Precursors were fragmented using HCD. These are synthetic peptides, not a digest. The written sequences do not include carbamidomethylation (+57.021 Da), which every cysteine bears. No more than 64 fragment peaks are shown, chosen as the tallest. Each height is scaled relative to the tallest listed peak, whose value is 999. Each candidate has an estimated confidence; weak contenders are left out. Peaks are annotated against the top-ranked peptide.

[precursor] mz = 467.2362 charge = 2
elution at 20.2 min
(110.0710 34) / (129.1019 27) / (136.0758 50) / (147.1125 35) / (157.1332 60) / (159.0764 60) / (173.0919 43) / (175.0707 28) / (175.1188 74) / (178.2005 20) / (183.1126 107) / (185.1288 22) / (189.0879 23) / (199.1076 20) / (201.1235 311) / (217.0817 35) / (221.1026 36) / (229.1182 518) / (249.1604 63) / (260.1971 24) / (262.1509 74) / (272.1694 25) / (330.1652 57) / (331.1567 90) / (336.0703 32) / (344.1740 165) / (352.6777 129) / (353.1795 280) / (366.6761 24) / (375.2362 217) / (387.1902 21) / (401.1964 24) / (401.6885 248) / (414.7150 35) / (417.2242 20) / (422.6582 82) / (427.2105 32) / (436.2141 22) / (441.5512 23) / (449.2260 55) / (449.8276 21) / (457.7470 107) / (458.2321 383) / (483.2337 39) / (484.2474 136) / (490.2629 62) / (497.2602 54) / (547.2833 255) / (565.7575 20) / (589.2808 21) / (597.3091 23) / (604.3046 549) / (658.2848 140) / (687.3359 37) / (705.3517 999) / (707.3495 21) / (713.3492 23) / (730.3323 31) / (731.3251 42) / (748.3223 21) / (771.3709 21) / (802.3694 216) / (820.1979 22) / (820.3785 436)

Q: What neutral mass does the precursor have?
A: Multiplying (m/z − 1.00728) by 2 gives a neutral mass of 932.458 Da.

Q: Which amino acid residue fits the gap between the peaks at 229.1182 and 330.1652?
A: The step is 101.0470; threonine (T) has residue mass 101.0477 and matches it.

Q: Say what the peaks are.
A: y1 +R = 175.1188, y2 +S = 262.1509, y3 +L = 375.2362, y4 +D = 490.2629, y5 +G = 547.2833, y6 +G = 604.3046, y7 +T = 705.3517, y7^2+ = 353.1795, y8 +D = 820.3785, b2 +LD = 229.1182, b3 +T = 330.1652, b4 +G = 387.1902, y7-H2O = 687.3359, y7-H2O^2+ = 344.1740, y8-H2O = 802.3694, y8-H2O^2+ = 401.6885, a2 = 201.1235, precursor-H2O^2+ = 458.2321, internal TG = 159.0764, internal DT-CO = 189.0879, internal DT = 217.0817

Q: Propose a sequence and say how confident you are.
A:
* LDTGGDLSR	0.99

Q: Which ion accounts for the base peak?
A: That peak, m/z 705.3517, is y7: the last 7 residues (TGGDLSR), charge 1+.

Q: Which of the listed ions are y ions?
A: y1, y2, y3, y4, y5, y6, y7 and y8.

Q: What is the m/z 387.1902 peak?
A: The ion at m/z 387.1902 is b4, corresponding to the first 4 residues (LDTG), charge 1+.

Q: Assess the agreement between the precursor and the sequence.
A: +1.6 ppm, based on a calculated m/z of 467.2354.